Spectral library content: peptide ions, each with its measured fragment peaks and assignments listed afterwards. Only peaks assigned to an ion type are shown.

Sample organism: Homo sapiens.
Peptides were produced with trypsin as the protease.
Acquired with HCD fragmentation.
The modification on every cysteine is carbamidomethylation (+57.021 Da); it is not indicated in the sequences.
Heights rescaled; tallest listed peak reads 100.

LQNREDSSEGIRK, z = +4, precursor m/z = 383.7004
  101.072	4 = Q immonium
  102.055	30 = E immonium
  129.102	18 = y1-18
  130.086	5 = y1-17
  147.113	12 = y1
  225.124	4 = b2-17
  237.164	29 = y4(2+)
  242.149	5 = b2
  292.680	23 = y5-18(2+)
  301.685	4 = y5(2+)
  303.213	12 = y2
  388.717	22 = y7(2+)
  416.298	13 = y3
  430.885	53 = y11(3+)
  473.320	100 = y4
  473.572	37 = y12(3+)
  515.223	20 = int(NRED)
  584.353	12 = y5-18
  602.363	44 = y5
  645.817	16 = y11(2+)
  689.396	19 = y6
  776.429	4 = y7
Confidence in the match: 0.99